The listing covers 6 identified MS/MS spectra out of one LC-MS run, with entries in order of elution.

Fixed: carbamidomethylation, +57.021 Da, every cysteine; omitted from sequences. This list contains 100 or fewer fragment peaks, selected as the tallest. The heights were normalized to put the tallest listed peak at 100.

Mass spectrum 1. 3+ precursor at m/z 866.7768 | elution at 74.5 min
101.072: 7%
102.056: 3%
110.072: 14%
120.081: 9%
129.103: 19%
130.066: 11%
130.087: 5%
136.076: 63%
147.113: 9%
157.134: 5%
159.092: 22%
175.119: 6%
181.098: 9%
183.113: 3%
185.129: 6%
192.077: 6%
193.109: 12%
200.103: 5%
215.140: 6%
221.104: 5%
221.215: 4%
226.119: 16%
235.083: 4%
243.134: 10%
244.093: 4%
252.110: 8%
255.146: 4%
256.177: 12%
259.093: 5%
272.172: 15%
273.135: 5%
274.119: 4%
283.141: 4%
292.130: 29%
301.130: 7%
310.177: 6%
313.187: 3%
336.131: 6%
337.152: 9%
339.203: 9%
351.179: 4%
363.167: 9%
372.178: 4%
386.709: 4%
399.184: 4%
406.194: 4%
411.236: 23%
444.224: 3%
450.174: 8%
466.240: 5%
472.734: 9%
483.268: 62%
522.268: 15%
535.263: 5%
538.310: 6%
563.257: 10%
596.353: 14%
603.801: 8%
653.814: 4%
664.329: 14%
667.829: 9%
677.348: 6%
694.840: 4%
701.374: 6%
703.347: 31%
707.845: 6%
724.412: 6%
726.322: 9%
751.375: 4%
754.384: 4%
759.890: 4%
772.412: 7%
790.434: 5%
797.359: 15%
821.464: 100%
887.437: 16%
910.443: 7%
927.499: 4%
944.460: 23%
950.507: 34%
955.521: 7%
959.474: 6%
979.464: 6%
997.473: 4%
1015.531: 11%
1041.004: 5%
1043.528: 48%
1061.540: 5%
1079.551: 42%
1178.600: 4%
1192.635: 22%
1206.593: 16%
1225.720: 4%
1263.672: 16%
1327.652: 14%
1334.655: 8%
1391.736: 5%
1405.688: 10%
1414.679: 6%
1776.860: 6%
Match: RVPANYADGVYQALEEPQLPNPR with an M+1 precursor (90%)
PTMs: none
Chemical formula: C115H177N33O36
Monoisotopic mass: 2596.3034 Da
Cleavages seen: 18 of 22
Protein's organism: Homo sapiens
Observed mass: 2597.309 Da (M+1 peak)
Peak assignments: {"immonium Q": 101.072, "immonium E": 102.056, "immonium Y": 136.076, "AL-28 internal": 157.134, "y1": 175.119, "AL internal": 185.129, "QA internal": 200.103, "LE-28 internal": 215.140, "PQ internal": 226.119, "LE internal": 243.134, "ADG internal": 244.093, "y2-17": 255.146, "b2": 256.177, "EE internal": 259.093, "y2": 272.172, "PAN internal": 283.141, "YQ internal": 292.130, "QAL internal": 313.187, "PQL internal": 339.203, "YQA internal": 363.167, "LEE internal": 372.178, "b7^2+": 386.709, "y7^2+": 411.236, "b8^2+": 444.224, "y4-17": 466.240, "b9^2+": 472.734, "y4": 483.268, "b10^2+": 522.268, "b5": 538.310, "y5": 596.353, "b11^2+": 603.801, "b12^2+": 667.829, "b13-17^2+": 694.840, "b6": 701.374, "b13^2+": 703.347, "y6": 724.412, "b14-17^2+": 751.375, "b14^2+": 759.890, "b7": 772.412, "y7": 821.464, "b8": 887.437, "b9": 944.460, "y8": 950.507, "a10": 1015.531, "b10": 1043.528, "y9-18": 1061.540, "y9": 1079.551, "a11": 1178.600, "y10": 1192.635, "b11": 1206.593, "y11": 1263.672, "b12": 1334.655, "y12": 1391.736, "b13": 1405.688, "b16": 1776.860}

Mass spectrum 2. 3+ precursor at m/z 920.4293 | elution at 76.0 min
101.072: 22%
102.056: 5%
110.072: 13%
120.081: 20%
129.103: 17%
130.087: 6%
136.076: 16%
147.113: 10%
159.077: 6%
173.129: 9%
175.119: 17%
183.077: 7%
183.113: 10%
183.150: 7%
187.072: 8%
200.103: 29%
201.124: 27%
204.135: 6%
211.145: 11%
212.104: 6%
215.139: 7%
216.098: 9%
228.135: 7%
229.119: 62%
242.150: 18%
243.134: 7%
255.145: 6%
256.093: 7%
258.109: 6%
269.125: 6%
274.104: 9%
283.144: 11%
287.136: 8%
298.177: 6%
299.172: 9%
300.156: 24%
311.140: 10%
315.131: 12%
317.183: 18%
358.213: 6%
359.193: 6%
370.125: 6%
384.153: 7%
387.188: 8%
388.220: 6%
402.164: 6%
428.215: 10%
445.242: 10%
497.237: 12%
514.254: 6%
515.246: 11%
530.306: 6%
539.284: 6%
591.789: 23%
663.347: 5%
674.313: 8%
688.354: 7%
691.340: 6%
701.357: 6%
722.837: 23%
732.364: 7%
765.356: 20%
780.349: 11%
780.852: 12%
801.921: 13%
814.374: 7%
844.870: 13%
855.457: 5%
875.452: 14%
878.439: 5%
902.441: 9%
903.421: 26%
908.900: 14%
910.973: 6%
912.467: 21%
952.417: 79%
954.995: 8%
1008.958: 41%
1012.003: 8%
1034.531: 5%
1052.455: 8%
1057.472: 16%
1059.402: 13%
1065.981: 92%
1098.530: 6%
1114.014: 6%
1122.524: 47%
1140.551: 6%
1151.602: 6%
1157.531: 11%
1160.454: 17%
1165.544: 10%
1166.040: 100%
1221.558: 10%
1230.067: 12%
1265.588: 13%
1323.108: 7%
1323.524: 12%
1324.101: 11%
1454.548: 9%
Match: LDAQSLNLSQEDFDRYMSGQTSPR with an M+1 precursor (90%)
PTMs: none
Chemical formula: C115H180N34O43S
Monoisotopic mass: 2757.2664 Da
Cleavages seen: 16 of 23
Protein's organism: Homo sapiens
Observed mass: 2758.266 Da (M+1 peak)
Peak assignments: {"immonium Q": 101.072, "immonium E": 102.056, "immonium F": 120.081, "immonium Y": 136.076, "DA-28 internal": 159.077, "y1": 175.119, "DA internal": 187.072, "AQ internal": 200.103, "a2": 201.124, "QS internal": 216.098, "LN internal": 228.135, "b2": 229.119, "y2-17": 255.145, "QE internal": 258.109, "AQS-18 internal": 269.125, "AQS internal": 287.136, "b3": 300.156, "DAQ internal": 315.131, "DAQS internal": 402.164, "b4": 428.215, "b5-18": 497.237, "b5": 515.246, "y10^2+": 591.789, "y12^2+": 722.837, "y7": 732.364, "y13^2+": 780.349, "y13^2+ iso1": 780.852, "y14^2+": 844.870, "b8": 855.457, "y15^2+": 908.900, "y16^2+": 952.417, "y17^2+": 1008.958, "b18^2+": 1057.472, "y18^2+": 1065.981, "y19-17^2+": 1114.014, "y19^2+": 1122.524, "y20-17^2+": 1157.531, "y10-17": 1165.544, "y20^2+": 1166.040, "y21-17^2+": 1221.558, "y21^2+": 1230.067, "y22^2+": 1265.588, "y23^2+": 1323.108}

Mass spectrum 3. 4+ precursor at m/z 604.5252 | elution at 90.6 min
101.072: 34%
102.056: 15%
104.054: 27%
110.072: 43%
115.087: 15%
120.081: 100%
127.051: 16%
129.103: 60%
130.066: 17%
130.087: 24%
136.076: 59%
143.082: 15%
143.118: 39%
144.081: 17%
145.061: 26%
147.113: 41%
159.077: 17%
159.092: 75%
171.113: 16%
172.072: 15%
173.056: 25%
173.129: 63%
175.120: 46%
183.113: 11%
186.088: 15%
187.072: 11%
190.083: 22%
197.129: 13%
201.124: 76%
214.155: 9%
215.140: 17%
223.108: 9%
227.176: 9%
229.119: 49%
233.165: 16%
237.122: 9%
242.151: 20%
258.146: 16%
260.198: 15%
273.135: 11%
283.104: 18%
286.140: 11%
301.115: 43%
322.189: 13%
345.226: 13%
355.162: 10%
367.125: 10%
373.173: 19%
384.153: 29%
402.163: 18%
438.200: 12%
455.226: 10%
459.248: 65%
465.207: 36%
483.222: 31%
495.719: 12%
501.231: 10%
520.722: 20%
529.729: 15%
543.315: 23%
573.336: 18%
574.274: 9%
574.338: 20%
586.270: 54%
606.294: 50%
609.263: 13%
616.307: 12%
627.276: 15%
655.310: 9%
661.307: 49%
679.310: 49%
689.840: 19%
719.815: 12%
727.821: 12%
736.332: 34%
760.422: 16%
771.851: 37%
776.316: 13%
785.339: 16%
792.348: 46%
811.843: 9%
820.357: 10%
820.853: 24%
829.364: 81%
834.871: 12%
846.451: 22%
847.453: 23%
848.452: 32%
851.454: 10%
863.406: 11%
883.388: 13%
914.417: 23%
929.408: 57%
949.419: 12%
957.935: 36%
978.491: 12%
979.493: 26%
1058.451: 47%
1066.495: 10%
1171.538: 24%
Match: N[Deamidated]GQTVSGLDANWLEHMSDHFR (95%)
PTMs: deamidation on N1
Chemical formula: C103H151N31O35S
Monoisotopic mass: 2414.0710 Da
Cleavages seen: 18 of 20
Protein's organism: Homo sapiens
Observed mass: 2414.072 Da
Peak assignments: {"immonium Q": 101.072, "immonium E": 102.056, "immonium M": 104.054, "immonium H": 110.072, "immonium F": 120.081, "GL-28 internal": 143.118, "a2": 145.061, "DA-28 internal": 159.077, "immonium W": 159.092, "GL internal": 171.113, "b2": 173.056, "TV-28 internal": 173.129, "y1": 175.120, "TV-18 internal": 183.113, "GQ internal": 186.088, "DA internal": 187.072, "TV internal": 201.124, "LD internal": 229.119, "SGL internal": 258.146, "b3-18": 283.104, "GLD internal": 286.140, "b3": 301.115, "y2": 322.189, "SGLD internal": 373.173, "b4-18": 384.153, "b4": 402.163, "y3": 459.248, "y7^2+": 465.207, "b5-18": 483.222, "b5": 501.231, "y8-18^2+": 520.722, "y8^2+": 529.729, "y4": 574.274, "y9^2+": 586.270, "b7-18": 627.276, "y5": 661.307, "y10^2+": 679.310, "y11-17^2+": 727.821, "y11^2+": 736.332, "y12^2+": 771.851, "y6": 792.348, "y13-18^2+": 820.357, "y13-17^2+": 820.853, "y13^2+": 829.364, "y15^2+": 914.417, "y7": 929.408, "y16-17^2+": 949.419, "y16^2+": 957.935, "y8": 1058.451, "y9": 1171.538}

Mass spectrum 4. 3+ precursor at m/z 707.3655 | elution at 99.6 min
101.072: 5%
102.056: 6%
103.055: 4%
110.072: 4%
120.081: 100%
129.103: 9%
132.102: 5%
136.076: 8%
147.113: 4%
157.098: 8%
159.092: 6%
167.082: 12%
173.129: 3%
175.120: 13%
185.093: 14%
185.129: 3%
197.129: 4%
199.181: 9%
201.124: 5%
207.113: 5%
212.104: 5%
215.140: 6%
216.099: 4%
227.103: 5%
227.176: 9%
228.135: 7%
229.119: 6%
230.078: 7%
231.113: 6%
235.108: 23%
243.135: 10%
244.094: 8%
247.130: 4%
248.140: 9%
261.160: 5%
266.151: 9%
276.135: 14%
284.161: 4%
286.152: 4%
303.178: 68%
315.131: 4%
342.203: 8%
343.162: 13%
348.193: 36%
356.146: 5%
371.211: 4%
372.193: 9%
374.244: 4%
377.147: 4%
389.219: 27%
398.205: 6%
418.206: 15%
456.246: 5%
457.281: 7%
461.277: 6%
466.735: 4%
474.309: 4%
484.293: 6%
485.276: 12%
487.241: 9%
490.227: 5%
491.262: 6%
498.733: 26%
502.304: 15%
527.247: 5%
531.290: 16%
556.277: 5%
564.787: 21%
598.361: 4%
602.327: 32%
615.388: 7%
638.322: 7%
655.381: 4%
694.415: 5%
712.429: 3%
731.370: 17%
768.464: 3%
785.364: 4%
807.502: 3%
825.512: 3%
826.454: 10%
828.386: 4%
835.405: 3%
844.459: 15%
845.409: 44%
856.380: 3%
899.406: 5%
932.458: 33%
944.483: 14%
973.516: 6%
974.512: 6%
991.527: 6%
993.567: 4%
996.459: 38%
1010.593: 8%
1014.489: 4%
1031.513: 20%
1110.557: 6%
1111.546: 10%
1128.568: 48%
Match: QFLILNDFPSVNEAIDQR with an M+1 precursor (90%)
PTMs: none
Chemical formula: C95H147N25O30
Monoisotopic mass: 2118.0746 Da
Cleavages seen: 15 of 17
Protein's organism: Homo sapiens
Observed mass: 2119.075 Da (M+1 peak)
Peak assignments: {"a1": 101.072, "immonium E": 102.056, "immonium F": 120.081, "PS-28 internal": 157.098, "PS-18 internal": 167.082, "y1": 175.120, "PS internal": 185.093, "AI internal": 185.129, "LI-28 internal": 199.181, "ID-28 internal": 201.124, "NE-28 internal": 216.099, "LI internal": 227.176, "LN internal": 228.135, "ID internal": 229.119, "ND internal": 230.078, "NE internal": 244.094, "a2": 248.140, "FL internal": 261.160, "y4^2+": 266.151, "b2": 276.135, "PSV internal": 284.161, "y2-17": 286.152, "y2": 303.178, "NEA internal": 315.131, "LND internal": 343.162, "b3-18": 371.211, "b3-17": 372.193, "FLI internal": 374.244, "NDF internal": 377.147, "b3": 389.219, "PSVN internal": 398.205, "y3": 418.206, "ILND internal": 456.246, "a4": 474.309, "b4-18": 484.293, "b4-17": 485.276, "b4": 502.304, "PSVNE internal": 527.247, "y4": 531.290, "y10-17^2+": 556.277, "y10^2+": 564.787, "b5-17": 598.361, "y5": 602.327, "b5": 615.388, "y11^2+": 638.322, "y6": 731.370, "b7-18": 826.454, "y7-17": 828.386, "b7": 844.459, "y7": 845.409, "y8": 944.483, "b8-18": 973.516, "b8-18 iso1": 974.512, "b8": 991.527, "y9-17": 1014.489, "y9": 1031.513, "y10-18": 1110.557, "y10-17": 1111.546, "y10": 1128.568}

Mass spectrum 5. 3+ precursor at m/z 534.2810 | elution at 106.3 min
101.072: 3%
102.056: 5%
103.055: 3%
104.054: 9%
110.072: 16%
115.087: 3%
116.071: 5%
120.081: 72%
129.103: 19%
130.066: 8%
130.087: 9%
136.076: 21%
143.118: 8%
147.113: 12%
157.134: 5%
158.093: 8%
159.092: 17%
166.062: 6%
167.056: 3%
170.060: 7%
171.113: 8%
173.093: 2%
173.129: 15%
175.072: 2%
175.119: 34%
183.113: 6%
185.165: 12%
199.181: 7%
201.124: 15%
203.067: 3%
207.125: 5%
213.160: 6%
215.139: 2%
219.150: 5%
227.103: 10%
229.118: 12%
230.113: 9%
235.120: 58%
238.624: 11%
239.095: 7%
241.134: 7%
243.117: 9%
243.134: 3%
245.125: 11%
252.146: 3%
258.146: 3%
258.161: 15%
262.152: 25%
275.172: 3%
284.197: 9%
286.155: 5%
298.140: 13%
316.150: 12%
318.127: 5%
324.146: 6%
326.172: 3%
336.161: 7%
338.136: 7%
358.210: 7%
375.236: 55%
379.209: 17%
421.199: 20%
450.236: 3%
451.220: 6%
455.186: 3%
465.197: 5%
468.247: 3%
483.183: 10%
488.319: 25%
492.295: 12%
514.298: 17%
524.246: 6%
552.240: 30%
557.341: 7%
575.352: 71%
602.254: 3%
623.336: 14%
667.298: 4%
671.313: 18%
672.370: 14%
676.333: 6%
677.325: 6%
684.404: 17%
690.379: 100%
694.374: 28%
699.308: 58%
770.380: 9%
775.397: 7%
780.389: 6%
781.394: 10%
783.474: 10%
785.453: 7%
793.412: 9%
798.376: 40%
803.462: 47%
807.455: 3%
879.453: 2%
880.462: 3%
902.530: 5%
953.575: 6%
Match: PHWMFVLDSLLSR (99%)
PTMs: none
Chemical formula: C75H113N19O18S
Monoisotopic mass: 1599.8232 Da
Cleavages seen: 11 of 12
Protein's organism: Homo sapiens
Observed mass: 1599.821 Da
Peak assignments: {"immonium M": 104.054, "immonium H": 110.072, "immonium F": 120.081, "y1-17": 158.093, "immonium W": 159.092, "SL-28 internal": 173.129, "DS-28 internal": 175.072, "y1": 175.119, "SL-18 internal": 183.113, "VL-28 internal": 185.165, "SL internal": 201.124, "DS internal": 203.067, "a2": 207.125, "VL internal": 213.160, "LD internal": 229.118, "b2": 235.120, "y2-17": 245.125, "y2": 262.152, "LDS-18 internal": 298.140, "LDS internal": 316.150, "WM internal": 318.127, "HW internal": 324.146, "y3-17": 358.210, "y3": 375.236, "b3": 421.199, "HWM internal": 455.186, "WMF internal": 465.197, "y4": 488.319, "a4": 524.246, "b4": 552.240, "y5-18": 557.341, "y5": 575.352, "HWMF internal": 602.254, "a5": 671.313, "y6-18": 672.370, "y6": 690.379, "b5": 699.308, "a6": 770.380, "y7-18": 785.453, "b6": 798.376, "y7": 803.462, "y8": 902.530}

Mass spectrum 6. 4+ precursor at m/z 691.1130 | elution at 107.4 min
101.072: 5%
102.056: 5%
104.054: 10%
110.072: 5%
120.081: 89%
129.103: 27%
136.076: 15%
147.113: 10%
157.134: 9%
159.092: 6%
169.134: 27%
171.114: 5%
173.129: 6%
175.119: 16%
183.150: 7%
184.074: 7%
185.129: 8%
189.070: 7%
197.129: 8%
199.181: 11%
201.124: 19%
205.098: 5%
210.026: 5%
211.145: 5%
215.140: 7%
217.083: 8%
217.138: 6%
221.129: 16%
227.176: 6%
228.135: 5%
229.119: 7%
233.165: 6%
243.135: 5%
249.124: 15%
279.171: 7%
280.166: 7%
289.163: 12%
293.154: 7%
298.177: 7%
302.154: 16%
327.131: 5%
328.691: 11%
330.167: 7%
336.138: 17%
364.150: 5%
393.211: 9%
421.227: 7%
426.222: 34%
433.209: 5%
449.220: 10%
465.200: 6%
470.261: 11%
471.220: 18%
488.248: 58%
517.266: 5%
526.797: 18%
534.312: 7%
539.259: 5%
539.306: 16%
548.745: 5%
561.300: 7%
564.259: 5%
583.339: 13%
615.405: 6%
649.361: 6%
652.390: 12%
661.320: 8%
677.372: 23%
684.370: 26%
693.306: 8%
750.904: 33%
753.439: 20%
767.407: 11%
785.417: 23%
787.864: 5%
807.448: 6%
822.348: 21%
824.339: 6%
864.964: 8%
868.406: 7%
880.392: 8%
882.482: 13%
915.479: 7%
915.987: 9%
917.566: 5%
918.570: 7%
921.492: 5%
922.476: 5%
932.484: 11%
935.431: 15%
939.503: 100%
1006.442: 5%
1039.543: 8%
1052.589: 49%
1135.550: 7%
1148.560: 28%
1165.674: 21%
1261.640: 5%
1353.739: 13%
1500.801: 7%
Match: KSSGQPVTFTDIFGMLIGETLIHNR (99%)
PTMs: none
Chemical formula: C123H197N33O37S
Monoisotopic mass: 2760.4269 Da
Cleavages seen: 19 of 24
Protein's organism: Homo sapiens
Observed mass: 2760.423 Da
Peak assignments: {"immonium Q": 101.072, "immonium E": 102.056, "immonium M": 104.054, "immonium H": 110.072, "immonium F": 120.081, "PV-28 internal": 169.134, "IG internal": 171.114, "VT-28 internal": 173.129, "y1": 175.119, "GM internal": 189.070, "PV internal": 197.129, "LI-28 internal": 199.181, "VT internal": 201.124, "FG internal": 205.098, "TL internal": 215.140, "TD internal": 217.083, "TF-28 internal": 221.129, "LI internal": 227.176, "DI internal": 229.119, "TF internal": 249.124, "PVT-18 internal": 280.166, "y2": 289.163, "b6^2+": 293.154, "PVT internal": 298.177, "GML internal": 302.154, "TDI internal": 330.167, "FGM internal": 336.138, "FTD internal": 364.150, "b8^2+": 393.211, "y3": 426.222, "DIFG internal": 433.209, "IFGM internal": 449.220, "TFTD internal": 465.200, "b5-17": 471.220, "b5": 488.248, "b10^2+": 517.266, "y9^2+": 526.797, "y4": 539.306, "y10^2+": 583.339, "y5": 652.390, "PVTFTD internal": 661.320, "y12^2+": 677.372, "b7": 684.370, "y13^2+": 750.904, "y6": 753.439, "b8-18": 767.407, "b8": 785.417, "y14^2+": 807.448, "y15^2+": 864.964, "y7": 882.482, "y16^2+": 915.479, "y16^2+ iso1": 915.987, "y8-18": 921.492, "y8-17": 922.476, "b9": 932.484, "y8": 939.503, "y18^2+": 1039.543, "y9": 1052.589, "b11": 1148.560, "y10": 1165.674, "b12": 1261.640, "y12": 1353.739, "y13": 1500.801}

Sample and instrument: The sample analysed here came from Homo sapiens. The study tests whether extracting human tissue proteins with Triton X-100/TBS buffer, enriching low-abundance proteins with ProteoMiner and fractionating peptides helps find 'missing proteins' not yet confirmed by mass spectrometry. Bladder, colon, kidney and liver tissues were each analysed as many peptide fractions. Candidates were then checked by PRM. Sample conditions: material: bladder tissue; method: LC-MS/MS, Q Exactive HF. Enzyme used for proteolysis: trypsin. Fragmentation was done with HCD.